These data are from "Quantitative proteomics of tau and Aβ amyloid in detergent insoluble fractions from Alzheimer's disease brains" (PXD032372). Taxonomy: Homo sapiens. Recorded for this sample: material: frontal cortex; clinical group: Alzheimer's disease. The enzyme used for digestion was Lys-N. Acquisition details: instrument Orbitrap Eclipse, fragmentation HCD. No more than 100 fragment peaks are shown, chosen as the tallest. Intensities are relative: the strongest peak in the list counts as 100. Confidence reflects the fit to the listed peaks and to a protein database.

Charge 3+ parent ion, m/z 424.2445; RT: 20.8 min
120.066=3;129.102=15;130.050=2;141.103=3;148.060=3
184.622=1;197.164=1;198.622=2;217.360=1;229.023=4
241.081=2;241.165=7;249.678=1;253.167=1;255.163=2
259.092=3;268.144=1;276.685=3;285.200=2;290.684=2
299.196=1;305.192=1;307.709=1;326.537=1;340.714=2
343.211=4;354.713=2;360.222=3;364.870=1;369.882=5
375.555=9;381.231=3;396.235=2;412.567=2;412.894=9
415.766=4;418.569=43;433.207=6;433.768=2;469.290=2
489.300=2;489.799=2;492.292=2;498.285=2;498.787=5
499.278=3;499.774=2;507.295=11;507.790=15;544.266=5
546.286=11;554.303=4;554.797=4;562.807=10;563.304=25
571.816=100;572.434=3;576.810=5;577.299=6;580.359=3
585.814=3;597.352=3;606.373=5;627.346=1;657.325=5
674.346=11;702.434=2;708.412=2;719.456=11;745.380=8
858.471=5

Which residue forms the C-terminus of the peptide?
Glutamate, symbol E.

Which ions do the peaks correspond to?
148.06 y1; 433.21 y3; 546.29 y4; 674.35 y5; 745.38 y6; 858.47 y7; 507.79 y8^2+; 571.82 y9^2+; 299.20 b5^2+; 130.05 y1-H2O; 259.09 y2-H2O; 657.33 y5-NH3; 498.79 y8-H2O^2+; 499.28 y8-NH3^2+; 562.81 y9-H2O^2+; 563.30 y9-NH3^2+; 396.24 b3-NH3; 198.62 b3-NH3^2+; 255.16 b4-NH3^2+; 580.36 b5-NH3; 290.68 b5-NH3^2+; 708.41 b6-NH3; 354.71 b6-NH3^2+; 489.30 b8-NH3^2+; 418.57 parent-NH3^3+; 469.29 int. QRLA; 489.80 b8-NH3^2+ M+1

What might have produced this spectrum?
KQRLAQIREE
Estimated probability: 0.99

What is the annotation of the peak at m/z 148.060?
Peak m/z 148.060 -> y1: the last residue (E), charge 1+.